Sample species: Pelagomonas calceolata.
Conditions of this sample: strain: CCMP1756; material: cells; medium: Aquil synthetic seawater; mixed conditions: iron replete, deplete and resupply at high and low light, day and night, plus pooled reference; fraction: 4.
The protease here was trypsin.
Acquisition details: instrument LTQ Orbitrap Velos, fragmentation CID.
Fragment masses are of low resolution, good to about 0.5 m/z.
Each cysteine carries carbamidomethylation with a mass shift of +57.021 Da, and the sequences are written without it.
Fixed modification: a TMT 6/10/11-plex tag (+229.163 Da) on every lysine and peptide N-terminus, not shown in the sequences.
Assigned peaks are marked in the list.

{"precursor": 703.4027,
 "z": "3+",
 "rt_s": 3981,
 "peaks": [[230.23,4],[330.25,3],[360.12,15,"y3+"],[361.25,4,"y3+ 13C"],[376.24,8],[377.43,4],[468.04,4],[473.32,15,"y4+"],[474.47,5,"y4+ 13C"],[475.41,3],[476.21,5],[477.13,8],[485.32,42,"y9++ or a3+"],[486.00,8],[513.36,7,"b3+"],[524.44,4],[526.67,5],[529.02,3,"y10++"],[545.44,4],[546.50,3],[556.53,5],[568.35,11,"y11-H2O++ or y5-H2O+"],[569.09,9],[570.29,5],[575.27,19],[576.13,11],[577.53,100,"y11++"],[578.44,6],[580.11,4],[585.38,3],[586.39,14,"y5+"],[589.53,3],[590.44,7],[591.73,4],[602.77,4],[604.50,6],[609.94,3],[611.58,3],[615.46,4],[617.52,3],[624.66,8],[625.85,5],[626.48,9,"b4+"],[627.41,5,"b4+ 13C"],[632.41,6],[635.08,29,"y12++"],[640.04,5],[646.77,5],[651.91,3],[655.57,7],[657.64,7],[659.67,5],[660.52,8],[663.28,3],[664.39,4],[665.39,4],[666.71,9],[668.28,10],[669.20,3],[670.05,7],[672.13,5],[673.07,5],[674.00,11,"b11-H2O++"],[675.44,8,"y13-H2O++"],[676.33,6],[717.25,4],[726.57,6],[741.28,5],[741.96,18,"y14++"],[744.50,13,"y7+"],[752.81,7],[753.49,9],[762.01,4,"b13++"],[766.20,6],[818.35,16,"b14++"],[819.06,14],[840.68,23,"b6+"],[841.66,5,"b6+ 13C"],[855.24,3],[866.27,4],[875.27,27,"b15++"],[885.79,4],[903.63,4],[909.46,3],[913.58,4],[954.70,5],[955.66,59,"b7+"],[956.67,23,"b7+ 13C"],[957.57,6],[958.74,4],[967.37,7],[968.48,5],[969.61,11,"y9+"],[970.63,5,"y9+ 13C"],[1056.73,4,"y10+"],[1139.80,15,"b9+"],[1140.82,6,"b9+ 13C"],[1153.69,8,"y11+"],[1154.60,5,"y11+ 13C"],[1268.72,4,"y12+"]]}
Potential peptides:
1. VALLDVDPSPQSALLGQR, firm, 99%
Mods: only the fixed ones; Formula: C90[13C]4H159N24[15N]O29; Calculated mass: 2107.1840 Da; Precursor mass error: +1.1 ppm; Share of listed intensity explained: 58%; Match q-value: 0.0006; Protein match: CSN8/PSMD8/EIF3K domain-containing protein (PECAL_6P02840, A0A8J2X384); Residues: 30-47